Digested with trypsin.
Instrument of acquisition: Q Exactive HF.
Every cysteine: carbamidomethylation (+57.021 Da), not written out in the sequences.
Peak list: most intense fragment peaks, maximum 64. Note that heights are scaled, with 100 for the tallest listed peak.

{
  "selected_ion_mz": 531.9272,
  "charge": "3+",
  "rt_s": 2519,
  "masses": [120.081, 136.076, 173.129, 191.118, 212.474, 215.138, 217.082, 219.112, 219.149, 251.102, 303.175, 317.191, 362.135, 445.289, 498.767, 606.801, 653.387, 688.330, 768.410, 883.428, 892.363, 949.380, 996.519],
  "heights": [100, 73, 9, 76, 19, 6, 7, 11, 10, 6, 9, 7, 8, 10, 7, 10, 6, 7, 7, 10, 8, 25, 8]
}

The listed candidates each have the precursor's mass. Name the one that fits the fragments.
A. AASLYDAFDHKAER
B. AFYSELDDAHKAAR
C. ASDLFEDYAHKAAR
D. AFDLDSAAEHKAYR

Choice B, AFYSELDDAHKAAR. Ion types: b and y; matched: 0 for A, 10 for B, 3 for C and 2 for D.

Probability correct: 0.99
Annotation: {"immonium F": 120.081, "immonium Y": 136.076, "a2": 191.118, "int(SE)": 217.082, "b2": 219.112, "int(YS)": 251.102, "y3": 317.191, "y4": 445.289, "y9^2+": 498.767, "y11^2+": 606.801, "y6": 653.387, "y12^2+": 688.330, "y7": 768.410, "y8": 883.428, "y9": 996.519}